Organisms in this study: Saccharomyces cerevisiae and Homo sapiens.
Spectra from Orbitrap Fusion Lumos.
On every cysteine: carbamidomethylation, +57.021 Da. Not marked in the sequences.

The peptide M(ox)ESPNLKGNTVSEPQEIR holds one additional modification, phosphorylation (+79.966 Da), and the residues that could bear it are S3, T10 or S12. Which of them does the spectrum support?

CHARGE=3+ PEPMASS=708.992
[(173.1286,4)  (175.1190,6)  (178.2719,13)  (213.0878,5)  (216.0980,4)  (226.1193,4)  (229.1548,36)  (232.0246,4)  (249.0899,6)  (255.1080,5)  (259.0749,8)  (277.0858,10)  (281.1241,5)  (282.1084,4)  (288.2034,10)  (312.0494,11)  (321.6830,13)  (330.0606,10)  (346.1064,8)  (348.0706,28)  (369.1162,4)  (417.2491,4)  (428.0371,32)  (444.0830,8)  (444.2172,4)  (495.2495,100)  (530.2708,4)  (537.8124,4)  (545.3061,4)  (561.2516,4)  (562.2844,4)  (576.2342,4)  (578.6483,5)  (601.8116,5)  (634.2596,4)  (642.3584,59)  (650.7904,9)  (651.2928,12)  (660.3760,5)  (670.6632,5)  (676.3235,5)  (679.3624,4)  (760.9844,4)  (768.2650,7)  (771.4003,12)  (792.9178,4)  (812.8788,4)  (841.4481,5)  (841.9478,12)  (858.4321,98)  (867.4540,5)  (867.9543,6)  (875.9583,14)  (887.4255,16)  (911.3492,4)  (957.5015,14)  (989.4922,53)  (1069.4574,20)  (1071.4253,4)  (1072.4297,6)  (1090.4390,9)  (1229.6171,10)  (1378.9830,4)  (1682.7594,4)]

S3 accounts for b_3 at 444.0830, b_6 at 768.2650 and y_11 at 1229.6171, which T10 cannot do. The observation of y_7 at 858.4321, y_8 at 957.5015 and y_11 at 1229.6171 is consistent with S3 and inconsistent with S12. The site is S3, and the peptide is written M(ox)ES(ph)PNLKGNTVSEPQEIR.

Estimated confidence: high, 99%
Peak assignments: [(175.1190, "y_1"), (213.0878, "b_2-CH4SO"), (216.0980, "int NT"), (226.1193, "int PQ"), (249.0899, "a_2"), (259.0749, "b_2-H2O"), (277.0858, "b_2"), (288.2034, "y_2"), (321.6830, "y_5++"), (346.1064, "b_3-H3PO4"), (417.2491, "y_3"), (444.0830, "b_3"), (545.3061, "y_4"), (642.3584, "y_5"), (679.3624, "y_12++"), (768.2650, "b_6"), (771.4003, "y_6"), (792.9178, "y_14++"), (841.4481, "y_15++"), (858.4321, "y_7"), (875.9583, "y_16-H3PO4++"), (957.5015, "y_8"), (1229.6171, "y_11")]